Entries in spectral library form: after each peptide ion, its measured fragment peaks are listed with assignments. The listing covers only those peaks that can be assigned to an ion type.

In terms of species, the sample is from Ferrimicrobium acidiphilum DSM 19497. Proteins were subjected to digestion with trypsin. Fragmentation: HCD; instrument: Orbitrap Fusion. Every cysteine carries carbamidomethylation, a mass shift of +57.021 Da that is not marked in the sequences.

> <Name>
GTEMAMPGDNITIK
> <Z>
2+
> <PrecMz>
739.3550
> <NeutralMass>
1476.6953
#;mass;Int.;Ion
1;131.0810;1;a2
2;141.0659;3;b2-18
3;147.1130;1;y1
4;159.0766;3;b2
5;203.0855;1;MA internal
6;261.0909;1;EM internal
7;270.1094;10;b3-18
8;288.1200;6;b3
9;314.1191;1;EMA-18 internal
10;332.1285;2;EMA internal
11;334.1265;1;MAM internal
12;361.2466;2;y3
13;384.1537;1;PGDN internal
14;401.1506;2;b4-18
15;419.1599;3;b4
16;429.2415;3;y8^2
17;462.2035;2;a5
18;472.1874;9;b5-18
19;490.1987;9;b5
20;494.7609;2;y9^2
21;497.2371;5;PGDNI internal
22;588.3749;3;y5
23;598.2870;4;PGDNIT internal
24;603.2296;7;b6-18
25;621.2406;3;b6
26;760.4250;4;y7
27;839.4646;3;y8-18
28;840.4577;2;y8-17
29;857.4766;100;y8
30;970.4982;1;y9-18
31;988.5165;25;y9
32;1059.5549;19;y10
33;1190.5957;6;y11
//
Certainty: high, 99%

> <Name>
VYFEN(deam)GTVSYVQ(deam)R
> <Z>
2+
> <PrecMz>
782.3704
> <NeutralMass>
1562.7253
#;mass;Int.;Ion
1;136.0757;14;imm. Y
2;235.1443;35;a2
3;249.1226;8;FE-28 internal
4;263.1399;40;b2
5;277.1189;14;FE internal
6;304.1632;5;y2
7;410.2057;8;b3
8;642.3036;11;y11-18^2
9;651.3077;17;y11^2
10;653.3267;28;y5
11;752.3984;26;y6
12;794.3329;6;b7-18
13;853.4457;15;y7
14;910.4650;28;y8
15;1025.4929;100;y9
16;1136.5342;12;y10-18
17;1154.5358;57;y10
18;1301.6052;70;y11
//
Certainty: high, 99%

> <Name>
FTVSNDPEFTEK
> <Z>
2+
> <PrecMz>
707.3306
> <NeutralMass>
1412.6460
#;mass;Int.;Ion
1;221.1286;22;a2
2;231.1128;26;b2-18
3;249.1236;21;b2
4;330.1811;25;b3-18
5;377.2018;8;y3
6;524.2734;9;y4
7;583.2728;10;y10^2
8;750.3691;73;y6
9;865.4026;17;y7
10;979.4396;27;y8
11;1066.4731;100;y9
12;1165.5386;61;y10
13;1266.5999;8;y11
//
Certainty: high, 99%

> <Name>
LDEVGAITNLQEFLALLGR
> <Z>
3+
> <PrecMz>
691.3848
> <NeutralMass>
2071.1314
#;mass;Int.;Ion
1;216.0989;14;TN internal
2;229.1179;25;b2
3;232.1409;33;y2
4;329.1845;12;ITN internal
5;345.2256;33;y3
6;358.1603;24;b3
7;457.2386;22;TNLQ internal
8;458.3111;48;y4
9;514.7958;22;y9-18^2
10;529.3478;100;y5
11;585.2891;22;b6
12;642.4329;56;y6
13;698.3684;20;b7
14;789.5005;67;y7
15;913.4627;16;b9
16;918.5445;93;y8
17;1026.5580;13;b10
18;1046.5992;48;y9
19;1283.6447;18;b12
//
Certainty: high, 99%